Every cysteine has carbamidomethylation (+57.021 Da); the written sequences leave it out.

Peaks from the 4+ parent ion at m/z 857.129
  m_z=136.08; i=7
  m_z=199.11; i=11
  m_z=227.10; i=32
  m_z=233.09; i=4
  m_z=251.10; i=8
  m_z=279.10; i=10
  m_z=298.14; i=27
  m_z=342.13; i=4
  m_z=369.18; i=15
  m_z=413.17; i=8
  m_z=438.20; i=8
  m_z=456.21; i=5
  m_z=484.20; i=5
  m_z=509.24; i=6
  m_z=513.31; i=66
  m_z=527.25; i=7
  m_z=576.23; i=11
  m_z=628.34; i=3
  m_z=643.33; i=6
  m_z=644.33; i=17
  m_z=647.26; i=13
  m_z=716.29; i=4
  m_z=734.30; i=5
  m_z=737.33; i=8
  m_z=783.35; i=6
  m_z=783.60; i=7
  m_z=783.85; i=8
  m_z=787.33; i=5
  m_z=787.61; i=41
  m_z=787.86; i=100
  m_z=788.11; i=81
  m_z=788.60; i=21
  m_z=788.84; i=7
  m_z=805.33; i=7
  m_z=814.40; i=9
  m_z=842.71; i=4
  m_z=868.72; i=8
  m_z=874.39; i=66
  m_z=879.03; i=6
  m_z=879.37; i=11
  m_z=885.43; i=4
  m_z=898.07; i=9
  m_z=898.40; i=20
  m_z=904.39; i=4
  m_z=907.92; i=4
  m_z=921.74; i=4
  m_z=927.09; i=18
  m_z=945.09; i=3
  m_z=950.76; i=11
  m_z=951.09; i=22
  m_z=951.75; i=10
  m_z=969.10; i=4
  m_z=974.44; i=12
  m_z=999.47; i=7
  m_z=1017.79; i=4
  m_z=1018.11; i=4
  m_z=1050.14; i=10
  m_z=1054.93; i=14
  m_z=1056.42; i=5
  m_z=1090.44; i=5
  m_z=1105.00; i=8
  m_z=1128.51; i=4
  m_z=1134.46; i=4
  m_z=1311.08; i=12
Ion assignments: y5 = 513.31 | y6 +D = 628.34 | y8 +GE = 814.40 | y9 +A = 885.43 | y10 +N = 999.47 | y11 +E = 1128.51 | y18^2 = 907.92 | y21^2 +PCH = 1105.00 | y26^2 = 1311.08 | y26^3 = 874.39 | y27^3 +A = 898.07 | y28^3 +S = 927.09 | y29^3 +A = 950.76 | y30^3 +A = 974.44 | b2 +YD = 279.10 | b5 +PEA = 576.23 | b6 +A = 647.26 | b7 +S = 734.30 | b8 +A = 805.33 | b7-18 = 716.29 | b8-18 = 787.33 | a2 = 251.10 | PEA internal = 298.14 | DPE internal = 342.13 | PEAA internal = 369.18 | PEAAS internal = 456.21 | immonium Y = 136.08 | y27^3 13C = 898.40 | y29^3 13C = 951.09
Candidate peptides: {"YDPEAASAPGSGNPCHEASAAQ(+0.98)KENAGEDPGLAR": "85%"}
Modified residues: deamidation on Q22 | Chemical formula: C140H213N43O56S | Calculated mass: 3424.4862 Da | Backbone bonds with an ion: 14 of 33 | Organism: Homo sapiens | Neutral mass: 3424.487 Da | Residues whose order the peaks leave open: Y1-D2, P3-E4, P9-N13, P14-H16, E17-K23, G27-E28, P30-R34

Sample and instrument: The sample was taken from Homo sapiens. Conditions of this sample: strain: HEK293T; medium: DMEM with 10% fetal calf serum and 2 mM glutamine; method: Q Exactive, HCD, label-free. Ions fragmented via HCD.